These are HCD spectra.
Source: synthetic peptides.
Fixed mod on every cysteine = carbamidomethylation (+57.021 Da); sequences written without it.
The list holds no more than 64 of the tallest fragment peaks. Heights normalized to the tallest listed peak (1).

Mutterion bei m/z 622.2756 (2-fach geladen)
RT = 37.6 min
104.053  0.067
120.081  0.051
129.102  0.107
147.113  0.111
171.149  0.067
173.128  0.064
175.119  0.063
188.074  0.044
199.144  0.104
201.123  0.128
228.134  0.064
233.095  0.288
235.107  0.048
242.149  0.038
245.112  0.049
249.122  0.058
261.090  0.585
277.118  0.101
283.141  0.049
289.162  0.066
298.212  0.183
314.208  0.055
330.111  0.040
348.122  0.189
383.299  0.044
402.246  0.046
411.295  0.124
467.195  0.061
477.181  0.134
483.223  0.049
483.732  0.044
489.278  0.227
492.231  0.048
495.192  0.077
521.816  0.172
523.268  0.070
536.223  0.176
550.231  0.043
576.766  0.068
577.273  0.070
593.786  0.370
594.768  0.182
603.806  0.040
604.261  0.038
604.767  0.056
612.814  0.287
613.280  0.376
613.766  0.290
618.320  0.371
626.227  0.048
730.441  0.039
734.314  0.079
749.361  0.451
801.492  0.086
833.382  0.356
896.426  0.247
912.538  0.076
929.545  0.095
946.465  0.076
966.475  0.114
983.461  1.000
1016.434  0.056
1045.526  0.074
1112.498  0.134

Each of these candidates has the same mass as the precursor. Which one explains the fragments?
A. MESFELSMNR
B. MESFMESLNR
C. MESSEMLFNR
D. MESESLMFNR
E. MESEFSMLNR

The answer is MESFMESLNR, option B. Matched b and y ions stand at 10 for A, 14 for B, 8 for C, 8 for D and 9 for E.

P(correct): 0.99
Fragment ions:
ion	m/z
y1	175.119
y2	289.162
y3	402.246
y4	489.278
y5	618.320
y6	749.361
y7	896.426
y8	983.461
y8²⁺	492.231
y9	1112.498
b2	261.090
b3	348.122
b4	495.192
b5	626.227
b3-H2O	330.111
b4-H2O	477.181
a2	233.095
a4	467.195
p-NH3²⁺	613.766
SL-CO internal	173.128
SL internal	201.123
LN internal	228.134
SF internal	235.107
Imm-M	104.053
Imm-F	120.081